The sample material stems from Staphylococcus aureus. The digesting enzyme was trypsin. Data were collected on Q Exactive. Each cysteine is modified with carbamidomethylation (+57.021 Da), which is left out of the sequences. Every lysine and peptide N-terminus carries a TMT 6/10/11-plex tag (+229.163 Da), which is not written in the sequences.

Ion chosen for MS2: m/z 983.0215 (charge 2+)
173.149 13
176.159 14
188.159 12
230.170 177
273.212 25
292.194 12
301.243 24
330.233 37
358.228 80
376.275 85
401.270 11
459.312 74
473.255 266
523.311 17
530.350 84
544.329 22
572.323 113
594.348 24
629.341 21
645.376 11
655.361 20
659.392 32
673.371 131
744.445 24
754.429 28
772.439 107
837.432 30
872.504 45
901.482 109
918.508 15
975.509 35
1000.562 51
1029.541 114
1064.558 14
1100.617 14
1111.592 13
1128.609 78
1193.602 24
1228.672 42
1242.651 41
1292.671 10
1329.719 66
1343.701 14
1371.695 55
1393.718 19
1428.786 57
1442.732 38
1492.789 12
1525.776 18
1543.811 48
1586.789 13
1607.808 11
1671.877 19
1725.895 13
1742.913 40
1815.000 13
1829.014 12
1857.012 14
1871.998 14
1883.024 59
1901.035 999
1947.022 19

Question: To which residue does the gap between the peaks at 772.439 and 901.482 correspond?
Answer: Observed 129.043, residue mass 129.043, matched to glutamate (E).

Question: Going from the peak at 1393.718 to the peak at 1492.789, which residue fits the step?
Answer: The gap amounts to 99.071; the matching residue is valine (V) at residue mass 99.068.

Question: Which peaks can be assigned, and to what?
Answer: 376.275 [y1]; 523.311 [y2]; 594.348 [y3]; 837.432 [y5]; 1064.558 [y7]; 1193.602 [y8]; 1292.671 [y9]; 1393.718 [y10]; 1492.789 [y11]; 1607.808 [y12]; 358.228 [b1]; 473.255 [b2]; 572.323 [b3]; 673.371 [b4]; 772.439 [b5]; 901.482 [b6]; 1029.541 [b7]; 1128.609 [b8]; 1242.651 [b9]; 1371.695 [b10]; 1442.732 [b11]; 459.312 [y2-64]; 530.350 [y3-64]; 659.392 [y4-64]; 872.504 [y6-64]; 1000.562 [y7-64]; 1228.672 [y9-64]; 1329.719 [y10-64]; 1428.786 [y11-64]; 1543.811 [y12-64]; 655.361 [b4-18]; 754.429 [b5-18]; 1111.592 [b8-17]; 1525.776 [b12-64]; 330.233 [a1]; 544.329 [a3]; 645.376 [a4]; 744.445 [a5]; 1100.617 [a8]; 1343.701 [a10]; 230.170 [whole tag]

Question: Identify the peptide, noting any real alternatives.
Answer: QDVTVEQVNEAM(ox)K [high, 99%]

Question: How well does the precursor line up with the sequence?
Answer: Calc. m/z 983.0218, error -0.3 ppm.

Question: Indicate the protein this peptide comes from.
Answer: Glyceraldehyde-3-phosphate dehydrogenase (gapA, P0A038), residues 252 to 264 (other genes whose proteins hold it: 8).

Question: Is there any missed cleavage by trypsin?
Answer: None present.